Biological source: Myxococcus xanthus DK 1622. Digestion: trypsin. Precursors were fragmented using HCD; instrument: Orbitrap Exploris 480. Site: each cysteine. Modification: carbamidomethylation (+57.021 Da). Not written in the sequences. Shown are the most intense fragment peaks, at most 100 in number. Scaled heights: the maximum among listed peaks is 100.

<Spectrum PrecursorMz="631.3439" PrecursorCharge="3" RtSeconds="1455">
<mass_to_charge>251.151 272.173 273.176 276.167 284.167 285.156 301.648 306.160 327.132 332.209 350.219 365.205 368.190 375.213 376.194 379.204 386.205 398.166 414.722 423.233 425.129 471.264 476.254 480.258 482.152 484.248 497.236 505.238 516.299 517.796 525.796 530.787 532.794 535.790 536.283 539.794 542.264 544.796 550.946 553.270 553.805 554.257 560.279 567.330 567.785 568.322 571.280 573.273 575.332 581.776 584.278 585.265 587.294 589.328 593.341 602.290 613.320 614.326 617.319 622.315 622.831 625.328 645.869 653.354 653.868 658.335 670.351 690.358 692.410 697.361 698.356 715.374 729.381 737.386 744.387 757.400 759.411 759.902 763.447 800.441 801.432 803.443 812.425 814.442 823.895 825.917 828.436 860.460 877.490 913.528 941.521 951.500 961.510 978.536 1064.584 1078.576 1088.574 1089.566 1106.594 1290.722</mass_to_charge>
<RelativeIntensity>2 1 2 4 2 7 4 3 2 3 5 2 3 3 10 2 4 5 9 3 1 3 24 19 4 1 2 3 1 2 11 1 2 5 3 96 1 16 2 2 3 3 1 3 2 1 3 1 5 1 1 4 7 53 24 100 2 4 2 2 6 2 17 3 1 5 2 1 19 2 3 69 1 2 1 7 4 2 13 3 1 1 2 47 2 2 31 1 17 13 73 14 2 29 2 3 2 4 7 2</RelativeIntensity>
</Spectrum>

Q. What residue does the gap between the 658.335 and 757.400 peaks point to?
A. A gap of 99.065 fits valine (V), residue mass 99.068.

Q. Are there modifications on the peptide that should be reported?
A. None to report.

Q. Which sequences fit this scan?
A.
1. AFRPDAVAIHVLPESGGR | very high

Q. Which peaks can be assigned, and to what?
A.
* 251.151 = internal IH
* 301.648 = y_6 2+
* 350.219 = internal IHV
* 375.213 = b_3
* 376.194 = y_4
* 379.204 = b_7 2+
* 414.722 = b_8 2+
* 471.264 = b_9 2+
* 476.254 = y_9 2+
* 505.238 = y_5
* 530.787 = b_10-H2O 2+
* 532.794 = y_10 2+
* 539.794 = b_10 2+
* 584.278 = y_6-H2O
* 585.265 = y_6-NH3
* 587.294 = b_5
* 589.328 = b_11 2+
* 602.290 = y_6
* 645.869 = b_12 2+
* 658.335 = b_6
* 697.361 = y_7-H2O
* 715.374 = y_7
* 757.400 = b_7
* 759.411 = y_15 2+
* 800.441 = a_8
* 814.442 = y_8
* 828.436 = b_8
* 913.528 = a_9
* 941.521 = b_9
* 951.500 = y_9
* 1064.584 = y_10
* 1078.576 = b_10
* 1290.722 = b_12

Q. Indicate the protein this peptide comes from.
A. 1,4-alpha-glucan branching enzyme GlgB (glgB, Q1D654), residues 42 to 59.